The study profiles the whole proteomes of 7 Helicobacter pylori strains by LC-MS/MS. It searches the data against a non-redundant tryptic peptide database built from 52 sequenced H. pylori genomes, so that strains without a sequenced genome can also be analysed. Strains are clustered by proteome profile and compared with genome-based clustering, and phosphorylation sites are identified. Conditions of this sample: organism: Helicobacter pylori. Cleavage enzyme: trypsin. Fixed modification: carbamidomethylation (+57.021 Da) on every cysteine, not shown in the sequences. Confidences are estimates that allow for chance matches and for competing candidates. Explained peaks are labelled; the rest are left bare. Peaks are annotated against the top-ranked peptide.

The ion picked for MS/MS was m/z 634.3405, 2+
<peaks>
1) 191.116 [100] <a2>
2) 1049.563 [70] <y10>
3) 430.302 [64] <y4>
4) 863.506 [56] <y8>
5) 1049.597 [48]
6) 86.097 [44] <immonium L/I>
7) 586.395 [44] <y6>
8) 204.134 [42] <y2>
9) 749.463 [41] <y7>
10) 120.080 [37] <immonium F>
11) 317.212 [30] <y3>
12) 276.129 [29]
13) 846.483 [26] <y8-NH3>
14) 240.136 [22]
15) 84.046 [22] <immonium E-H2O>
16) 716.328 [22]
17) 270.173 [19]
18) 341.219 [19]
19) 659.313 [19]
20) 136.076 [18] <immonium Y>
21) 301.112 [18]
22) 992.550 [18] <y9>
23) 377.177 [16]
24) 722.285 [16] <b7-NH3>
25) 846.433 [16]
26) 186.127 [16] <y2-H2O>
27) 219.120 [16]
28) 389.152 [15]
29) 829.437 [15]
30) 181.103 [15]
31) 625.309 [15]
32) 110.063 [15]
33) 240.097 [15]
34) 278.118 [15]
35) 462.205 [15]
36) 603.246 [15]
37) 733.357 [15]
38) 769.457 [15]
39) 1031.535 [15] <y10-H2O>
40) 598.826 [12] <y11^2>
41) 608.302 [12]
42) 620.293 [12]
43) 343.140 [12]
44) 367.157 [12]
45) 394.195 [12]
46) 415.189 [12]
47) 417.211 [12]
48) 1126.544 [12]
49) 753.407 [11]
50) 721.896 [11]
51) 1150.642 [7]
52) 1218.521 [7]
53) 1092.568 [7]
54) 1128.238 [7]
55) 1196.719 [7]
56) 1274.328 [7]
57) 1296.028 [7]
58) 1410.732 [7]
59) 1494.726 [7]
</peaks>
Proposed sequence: AFGENYGVLLGK
Confidence in the match: 99%
Modified residues: none; Molecular formula: C59H90N14O17; Theoretical neutral mass: 1266.6608 Da; Backbone bonds with an ion: 9 of 11; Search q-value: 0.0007; Protein match: Thiol peroxidase (tpx, O25151); Position in protein: 112-123; Protein's organism: Helicobacter pylori